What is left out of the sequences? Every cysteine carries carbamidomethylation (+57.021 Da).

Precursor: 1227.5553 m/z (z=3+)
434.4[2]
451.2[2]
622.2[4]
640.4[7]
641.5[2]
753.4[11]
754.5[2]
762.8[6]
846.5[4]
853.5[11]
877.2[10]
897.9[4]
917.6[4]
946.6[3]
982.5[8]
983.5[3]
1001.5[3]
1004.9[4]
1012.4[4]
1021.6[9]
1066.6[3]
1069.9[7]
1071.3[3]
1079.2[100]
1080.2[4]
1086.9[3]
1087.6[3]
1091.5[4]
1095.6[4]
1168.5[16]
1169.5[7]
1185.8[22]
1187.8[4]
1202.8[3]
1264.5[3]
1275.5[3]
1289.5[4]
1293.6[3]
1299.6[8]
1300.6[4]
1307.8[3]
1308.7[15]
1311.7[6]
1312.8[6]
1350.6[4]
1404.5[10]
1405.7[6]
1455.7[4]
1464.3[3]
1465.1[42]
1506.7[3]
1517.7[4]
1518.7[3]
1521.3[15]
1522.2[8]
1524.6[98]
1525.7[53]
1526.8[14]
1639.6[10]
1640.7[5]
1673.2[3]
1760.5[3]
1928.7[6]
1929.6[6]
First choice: [Gln->pyro-Glu]-QEGVKDLPSESSAPTKDSSDDPQMWESSEVLYR (fairly high)
Mods: cyclisation to pyroglutamate on the N-terminus; Elemental formula: C156H238N40O61S; Precursor mass error: -0.8 ppm; Matched intensity: 74%; Backbone bonds with an ion: 13 of 32; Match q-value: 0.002; Source protein: PDZ domain-containing protein 8 (Pdzd8, B9EJ80); Protein's organism: Mus musculus; Observed mass: 3679.644 Da; Order not shown by the fragments: Q1-D6, P8-E10, S12-A13, P14-D17, S18-D20, P22-Q23, S27-V30, L31-R33
Peak identities: {"451.2": "y3", "853.5": "y7", "982.5": "y8", "1168.5": "y9", "1299.6": "y10", "1524.6": "y12", "762.8": "y12++", "1639.6": "y13", "1185.8": "y20++", "1264.5": "y22++", "1465.1": "y26++", "1521.3": "y27++", "640.4": "b6", "753.4": "b7", "1066.6": "b10", "1311.7": "b13", "877.2": "b17++", "1021.6": "b20++", "1079.2": "b21++", "1506.7": "y12-H2O", "1455.7": "y26-H2O++", "1293.6": "b13-H2O", "641.5": "b6 isotope", "754.5": "b7 isotope", "983.5": "y8 isotope", "1169.5": "y9 isotope", "1300.6": "y10 isotope", "1525.7": "y12 isotope", "1640.7": "y13 isotope"}

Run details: Sample from Mus musculus. The sample: strain: Neuro2A; material: cells; extract: anti-FLAG immunoprecipitate, SDS-PAGE separated. Proteins were digested with trypsin. Measurements were performed with LTQ Orbitrap as the instrument. Expect fragment mass errors of up to 0.5 m/z.